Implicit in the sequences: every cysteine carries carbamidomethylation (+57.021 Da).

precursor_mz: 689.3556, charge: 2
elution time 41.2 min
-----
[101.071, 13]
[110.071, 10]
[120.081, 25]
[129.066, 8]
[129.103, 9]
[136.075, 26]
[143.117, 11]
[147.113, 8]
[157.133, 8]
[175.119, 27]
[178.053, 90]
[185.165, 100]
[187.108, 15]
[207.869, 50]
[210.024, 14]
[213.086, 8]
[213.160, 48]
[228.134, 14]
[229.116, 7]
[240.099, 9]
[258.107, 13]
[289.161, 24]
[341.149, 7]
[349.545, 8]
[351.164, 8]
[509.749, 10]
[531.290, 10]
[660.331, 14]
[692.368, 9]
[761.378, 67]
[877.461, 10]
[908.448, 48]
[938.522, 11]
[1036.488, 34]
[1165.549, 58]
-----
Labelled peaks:
175.119: y1+
289.161: y2+
531.290: y4+
660.331: y5+
761.378: y6+
908.448: y7+
1165.549: y9+
213.160: b2+
509.749: y8-H2O++
185.165: a2+
229.116: VE internal
240.099: EQ-H2O internal
258.107: EQ internal
101.071: imm(Q)
120.081: imm(F)
Ranked matches:
1. LVEQFTELENR (99%)
Modifications: none | Chemical formula: C60H96N16O21 | Calculated monoisotopic mass: 1376.6936 Da | Error: +2.2 ppm | Protein: Polysaccharide pyruvyl transferase domain-containing protein (RAM_02880, A0A9R0NR35) | Taxon: Amycolatopsis mediterranei | Residues whose order the peaks leave open: L1-V2, E3-Q4, L8-E9

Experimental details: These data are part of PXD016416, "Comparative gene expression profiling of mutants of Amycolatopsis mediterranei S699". Species sampled: Amycolatopsis mediterranei S699. Sample conditions: material: cells. The proteins were cleaved with trypsin. The instrument in this experiment was Q Exactive.